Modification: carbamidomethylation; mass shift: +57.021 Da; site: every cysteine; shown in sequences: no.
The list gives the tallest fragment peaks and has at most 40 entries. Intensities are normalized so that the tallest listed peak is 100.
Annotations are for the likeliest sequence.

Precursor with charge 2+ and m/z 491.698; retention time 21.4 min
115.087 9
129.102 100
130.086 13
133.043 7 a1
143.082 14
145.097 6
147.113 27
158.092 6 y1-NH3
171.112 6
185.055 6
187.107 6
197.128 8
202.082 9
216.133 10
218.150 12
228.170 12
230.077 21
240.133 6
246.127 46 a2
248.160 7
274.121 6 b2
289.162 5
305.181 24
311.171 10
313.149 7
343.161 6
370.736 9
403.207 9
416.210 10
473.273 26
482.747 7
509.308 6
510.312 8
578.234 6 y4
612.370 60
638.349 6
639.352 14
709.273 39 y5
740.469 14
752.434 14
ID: CIMENCR (0.85) / none of these (0.15)
Modifications: only the fixed ones
Theoretical neutral mass: 981.3830 Da
Cleavages seen: 2 of 6
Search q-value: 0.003

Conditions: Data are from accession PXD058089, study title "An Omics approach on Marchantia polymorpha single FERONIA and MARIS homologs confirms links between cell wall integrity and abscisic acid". Source species: Marchantia polymorpha. The sample: run type: fraction series; material: thallus with rhizoids; pooled conditions: Tak-1, Tak-2, Mpfer-1, Mpmri-1; extract: strong cation exchange fractionation; fraction: SCX fraction 7. The proteins were cleaved with trypsin. How were the spectra acquired? On Q Exactive Plus, using HCD.